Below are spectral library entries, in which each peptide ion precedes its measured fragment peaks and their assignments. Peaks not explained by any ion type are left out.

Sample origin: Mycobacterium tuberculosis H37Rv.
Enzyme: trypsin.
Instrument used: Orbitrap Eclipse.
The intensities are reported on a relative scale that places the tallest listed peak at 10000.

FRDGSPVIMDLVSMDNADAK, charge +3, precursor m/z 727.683
120.0803 869 (imm(F)) | 129.1015 593 (y1-H2O) | 147.1127 423 (y1) | 169.1324 508 (int PV-CO) | 191.0844 240 (int SM-CO)
197.1274 579 (int PV) | 201.1225 599 (y2-NH3) | 217.1368 385 (int IM-CO) | 218.1492 1052 (y2) | 219.0804 245 (int SM)
229.1180 434 (int DL) | 245.1314 230 (int IM) | 247.0741 1393 (int MD) | 301.1137 320 (int DNA) | 310.2126 289 (int PVI)
330.6582 1412 (b6²⁺) | 333.1761 972 (y3) | 360.1587 2808 (int IMD) | 380.1927 964 (b7²⁺) | 404.2142 694 (y4)
416.1436 423 (int DNAD) | 436.7346 2201 (b8²⁺) | 502.2557 828 (b9²⁺) | 518.2578 1632 (y5) | 556.2800 547 (int PVIMD)
559.7703 2421 (b10²⁺) | 563.2566 1058 (b5) | 633.2840 2400 (y6) | 731.3823 1163 (a7) | 759.3793 8662 (b7)
764.3255 3208 (y7) | 833.3395 357 (y8-H2O) | 844.4720 1171 (a8) | 851.3572 10000 (y8) | 872.4628 5518 (b8)
932.4086 253 (y9-H2O) | 950.4252 5078 (y9) | 1003.5023 791 (b9) | 1063.5062 1215 (y10) | 1118.5315 7705 (b10)
1178.5382 1495 (y11) | 1231.6149 1986 (b11) | 1309.5787 588 (y12) | 1400.6791 279 (b13-NH3)
ID confidence: 0.99

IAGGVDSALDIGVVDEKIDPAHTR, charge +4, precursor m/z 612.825
157.1332 1875 (a2) | 175.1188 630 (y1) | 185.1284 1260 (b2) | 186.0869 334 (int AGG) | 201.1232 1107 (int LD-CO)
214.1185 260 (int GGV) | 215.1028 392 (int VD) | 229.1182 868 (int LD) | 256.0927 718 (int DSA-H2O) | 272.1234 261 (int GVD)
274.1038 262 (int DSA) | 276.1664 522 (y2) | 285.1559 801 (int AGGV) | 286.1404 549 (int DIG) | 291.1617 1024 (y5²⁺)
299.1719 342 (b4) | 300.1562 356 (int ALD) | 329.1463 814 (int GGVD) | 344.1458 308 (int VDE) | 357.2145 295 (int KID)
370.2455 533 (a5) | 373.1728 314 (int DEK) | 385.2090 670 (int DIGV) | 387.1869 443 (int DSAL) | 398.2406 522 (b5)
413.2273 525 (y3) | 469.2650 544 (y8²⁺) | 484.2682 491 (y4) | 513.2645 515 (b6) | 524.7826 486 (y9-H2O²⁺)
533.7869 1293 (y9²⁺) | 564.2879 311 (y5-NH3) | 581.3165 10000 (y5) | 591.3005 1650 (y10²⁺) | 600.2983 651 (b7)
640.8340 3030 (y11²⁺) | 643.3425 280 (a8) | 653.3273 766 (b8-H2O) | 671.3364 1825 (b8) | 690.3671 1411 (y12²⁺)
696.3436 2754 (y6) | 709.8766 464 (y13-H2O²⁺) | 718.8795 7637 (y13²⁺) | 766.4156 273 (b9-H2O) | 775.4202 2778 (y14²⁺)
809.4276 2019 (y7) | 824.4277 338 (y15-NH3²⁺) | 832.9352 3955 (y15²⁺) | 881.4380 336 (b10-H2O) | 889.4758 2119 (y16²⁺)
899.4480 2603 (b10) | 924.9953 1181 (y17²⁺) | 937.5216 1098 (y8) | 968.5099 966 (y18²⁺) | 1017.0193 373 (y19-H2O²⁺)
1017.5224 597 (y19-H2O²⁺ 13C) | 1026.0227 1287 (y19²⁺) | 1026.5258 1868 (y19²⁺ 13C) | 1066.5640 1041 (y9) | 1069.5521 282 (b12)
1181.5923 1350 (y10) | 1280.6597 969 (y11)
ID confidence: 0.99

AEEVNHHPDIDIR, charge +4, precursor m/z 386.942
110.0712 2888 (imm(H)) | 158.0923 776 (y1-NH3) | 173.0921 1356 (a2) | 175.1189 3948 (y1) | 201.0867 629 (b2)
271.1767 599 (y2-NH3) | 288.2029 10000 (y2) | 330.1301 287 (b3) | 332.1362 229 (b6-NH3²⁺) | 344.1457 331 (int DID)
350.1436 297 (int HPD) | 351.1753 536 (int VNH) | 364.7001 681 (y6²⁺) | 389.1678 468 (int NHH) | 403.2295 1098 (y3)
441.1987 665 (int PDID) | 488.2332 234 (int VNHH) | 516.3134 1708 (y4) | 614.3109 251 (y5-NH3) | 631.3391 1770 (y5)
728.3907 3259 (y6) | 865.4487 569 (y7)
ID confidence: 0.99

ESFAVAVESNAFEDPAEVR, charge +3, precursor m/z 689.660
120.0806 4146 (imm(F)) | 143.1176 801 (int AV-CO) | 158.0928 243 (y1-NH3) | 171.1128 583 (int AV) | 175.1187 808 (y1)
186.0874 262 (int NA) | 189.0868 233 (a2) | 191.1180 376 (int FA-CO) | 199.0709 523 (b2-H2O) | 201.1233 466 (int VE-CO)
202.0823 428 (int SN) | 217.0817 321 (b2) | 219.1133 274 (int FA) | 229.1183 385 (int VE) | 242.1519 249 (int AVA)
249.1232 372 (int FE-CO) | 273.1195 321 (int SNA) | 274.1872 1205 (y2) | 277.1185 629 (int FE) | 286.1632 1031 (y5²⁺)
298.1402 250 (int PAE) | 306.1456 266 (int SFA) | 341.2193 219 (int AVAV) | 343.6778 323 (y6²⁺) | 346.1400 1390 (b3-H2O)
364.1505 621 (b3) | 392.1465 356 (int FED) | 402.1610 287 (int ESNA) | 403.2314 356 (y3) | 405.2147 308 (int SFAV)
417.1776 1952 (b4-H2O) | 435.1884 1104 (b4) | 474.2694 266 (y4) | 516.2462 1378 (b5-H2O) | 534.2571 889 (b5)
571.3209 10000 (y5) | 587.2820 1036 (b6-H2O) | 605.2946 1152 (b6) | 686.3483 3752 (y6) | 704.3638 589 (b7)
815.3907 4644 (y7) | 833.3972 366 (b8) | 962.4584 4390 (y8) | 1033.4944 1364 (y9) | 1087.5022 255 (b11-H2O)
1105.5076 532 (b11) | 1147.5505 497 (y10) | 1234.5685 502 (y11) | 1346.5836 247 (y12-NH3)
ID confidence: 0.99

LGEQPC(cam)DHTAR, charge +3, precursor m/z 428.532
110.0714 551 (imm(H)) | 143.1175 684 (a2) | 159.0760 1250 (int GE-CO) | 171.1126 1191 (b2) | 175.1187 2026 (y1)
187.0708 1254 (int GE) | 242.6340 384 (y4²⁺) | 246.1571 589 (y2) | 300.1558 341 (b3) | 315.1307 653 (int GEQ)
347.2052 1349 (y3) | 371.6527 437 (y6-NH3²⁺) | 373.1155 443 (int PC(cam)D) | 380.1648 827 (y6²⁺) | 419.6875 743 (y7-H2O²⁺)
467.2412 327 (y4-NH3) | 483.7148 2861 (y8-H2O²⁺) | 484.2060 2827 (y8-NH3²⁺) | 484.2655 3636 (y4) | 599.2919 2177 (y5)
759.3211 3304 (y6) | 838.3548 393 (y7-H2O) | 839.3562 481 (y7-NH3) | 856.3730 10000 (y7) | 967.4017 777 (y8-NH3)
ID confidence: 0.99